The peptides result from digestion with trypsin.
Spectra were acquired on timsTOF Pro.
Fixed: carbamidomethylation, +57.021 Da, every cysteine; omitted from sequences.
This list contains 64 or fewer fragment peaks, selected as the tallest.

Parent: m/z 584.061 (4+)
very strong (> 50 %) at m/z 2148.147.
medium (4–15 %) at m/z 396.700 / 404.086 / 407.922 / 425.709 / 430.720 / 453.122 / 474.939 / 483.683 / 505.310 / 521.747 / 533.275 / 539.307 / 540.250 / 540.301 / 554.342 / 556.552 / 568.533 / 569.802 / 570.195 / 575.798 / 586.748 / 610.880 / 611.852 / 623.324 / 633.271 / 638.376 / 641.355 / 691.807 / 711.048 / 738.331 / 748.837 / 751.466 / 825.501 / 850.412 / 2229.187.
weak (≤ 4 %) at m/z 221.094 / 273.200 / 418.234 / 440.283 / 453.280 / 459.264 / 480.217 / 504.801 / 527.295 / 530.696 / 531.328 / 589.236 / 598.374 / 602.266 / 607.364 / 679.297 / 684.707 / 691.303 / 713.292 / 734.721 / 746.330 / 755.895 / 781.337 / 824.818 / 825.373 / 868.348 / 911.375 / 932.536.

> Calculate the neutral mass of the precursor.
A neutral mass of 2332.215 Da follows from (m/z − 1.00728) × 4.

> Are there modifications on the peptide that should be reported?
No reportable modification.

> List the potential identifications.
NAPEERVDSDIVEKLVHINR
ID confidence: 0.99
Alternative assignments: none

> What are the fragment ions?
y7^2 = 440.283, y12^3 = 474.939, y8^2 = 504.801, y4 = 539.307, y9^2 = 554.342, y10^2 = 610.880, y5 = 638.376, y16^3 = 641.355, y6 = 751.466, y18 = 2148.147

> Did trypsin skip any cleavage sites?
The count is 2, after R6 and K14.

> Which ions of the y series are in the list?
y4, y5, y6, y7, y8, y9, y10, y12, y16 and y18.